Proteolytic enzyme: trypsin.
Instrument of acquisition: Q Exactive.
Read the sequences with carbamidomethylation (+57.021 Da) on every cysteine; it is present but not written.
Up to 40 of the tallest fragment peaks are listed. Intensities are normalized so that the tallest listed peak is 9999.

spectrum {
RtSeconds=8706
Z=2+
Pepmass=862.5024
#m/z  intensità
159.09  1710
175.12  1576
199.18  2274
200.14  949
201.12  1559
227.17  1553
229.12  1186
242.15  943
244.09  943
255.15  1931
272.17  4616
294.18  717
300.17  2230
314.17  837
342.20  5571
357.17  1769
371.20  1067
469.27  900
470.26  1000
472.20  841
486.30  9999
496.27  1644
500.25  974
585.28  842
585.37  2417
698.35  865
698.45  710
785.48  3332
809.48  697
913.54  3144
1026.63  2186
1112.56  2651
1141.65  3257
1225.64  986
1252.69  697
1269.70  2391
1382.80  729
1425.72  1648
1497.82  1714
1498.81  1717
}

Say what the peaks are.
y4	486.30
b3	342.20
y7	785.48
y10	1141.65
y8	913.54
y5	585.37
y11	1269.70
a2	199.18
y9	1026.63
DLQ internal	357.17
y13 isotope	1498.81
y13	1497.82
y1	175.12
SL internal	201.12
b2	227.17
LD internal	229.12
LDLQ internal	470.26
LQ internal	242.15
QD internal	244.09
y4-NH3	469.27
y12	1382.80
y6	698.45
y11-NH3	1252.69

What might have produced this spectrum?
#1 ILDLQDLQSLVPTLR (confident)

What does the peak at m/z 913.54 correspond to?
That's y8 at m/z 913.54, in other words the last 8 residues (QSLVPTLR), charge 1+.

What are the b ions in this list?
b2 and b3.

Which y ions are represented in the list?
y1, y4, y5, y6, y7, y8, y9, y10, y11, y12 and y13.

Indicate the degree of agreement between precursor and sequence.
The computed m/z is 862.5013; the error is therefore +1.3 ppm.